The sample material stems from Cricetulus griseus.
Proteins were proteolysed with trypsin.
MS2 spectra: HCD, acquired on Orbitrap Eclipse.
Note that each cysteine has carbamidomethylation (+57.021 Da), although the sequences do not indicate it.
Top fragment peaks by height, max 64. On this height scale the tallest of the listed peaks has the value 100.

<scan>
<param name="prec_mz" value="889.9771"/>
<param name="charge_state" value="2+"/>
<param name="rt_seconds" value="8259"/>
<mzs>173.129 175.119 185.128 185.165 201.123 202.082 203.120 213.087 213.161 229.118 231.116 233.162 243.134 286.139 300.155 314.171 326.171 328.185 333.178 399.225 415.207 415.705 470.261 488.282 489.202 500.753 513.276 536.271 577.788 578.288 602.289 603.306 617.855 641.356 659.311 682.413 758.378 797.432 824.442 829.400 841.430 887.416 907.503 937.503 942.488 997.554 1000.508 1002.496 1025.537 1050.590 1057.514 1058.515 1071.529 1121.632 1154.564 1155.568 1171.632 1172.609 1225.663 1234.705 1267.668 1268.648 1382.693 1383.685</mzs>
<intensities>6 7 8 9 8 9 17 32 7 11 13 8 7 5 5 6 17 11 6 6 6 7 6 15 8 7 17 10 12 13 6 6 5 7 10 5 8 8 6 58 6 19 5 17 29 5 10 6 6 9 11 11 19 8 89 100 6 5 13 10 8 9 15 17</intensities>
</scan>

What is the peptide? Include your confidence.
LAVLDLPDLPEDELAR (confidence 99%)

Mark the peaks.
{"175.119": "y1", "488.282": "y4", "603.306": "y5", "829.400": "y7", "942.488": "y8", "1057.514": "y9", "1154.564": "y10", "577.788": "y10^2", "185.128": "b2", "314.171": "internal ELA", "326.171": "internal DLP", "328.185": "internal VLD", "399.225": "internal AVLD", "578.288": "y10^2 iso1", "1058.515": "y9 iso1", "1155.568": "y10 iso1"}

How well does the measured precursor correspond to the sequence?
The theoretical m/z is 889.9804, which gives an error of -3.7 ppm.

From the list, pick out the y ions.
y1, y4, y5, y7, y8, y9 and y10.

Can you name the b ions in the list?
b2.

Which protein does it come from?
Hypoxia up-regulated protein 1 (HYOU1, Q60432), residues 703 to 718; it is shared, with other genes numbering 1.